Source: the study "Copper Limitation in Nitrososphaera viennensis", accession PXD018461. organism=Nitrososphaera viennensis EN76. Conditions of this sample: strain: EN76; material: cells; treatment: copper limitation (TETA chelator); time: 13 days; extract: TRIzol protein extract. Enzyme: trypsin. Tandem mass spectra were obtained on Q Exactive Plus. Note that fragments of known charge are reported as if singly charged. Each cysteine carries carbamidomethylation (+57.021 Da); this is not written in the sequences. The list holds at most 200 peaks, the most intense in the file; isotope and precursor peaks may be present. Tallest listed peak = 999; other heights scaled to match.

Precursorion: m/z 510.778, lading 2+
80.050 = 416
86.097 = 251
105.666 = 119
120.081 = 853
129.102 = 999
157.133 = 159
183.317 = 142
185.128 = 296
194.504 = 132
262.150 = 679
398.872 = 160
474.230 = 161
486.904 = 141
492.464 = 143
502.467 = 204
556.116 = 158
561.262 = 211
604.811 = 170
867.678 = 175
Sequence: LAFKSPDSR
Reliability: 99%
Mods: none
Monoisotopic mass: 1019.5400 Da
Explained intensity: 47%
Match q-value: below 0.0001
Protein match: Zinc-ribbon domain-containing protein (NVIE_018880, A0A060HRI8)
Order taken from the database: L1-A2, F3-K4, P6-D7, S8-R9
Fragment annotation: L/I immonium = 86.097; F immonium = 120.081; a2 = 157.133; b2 = 185.128; y2 = 262.150; y4 = 474.230; y5 = 561.262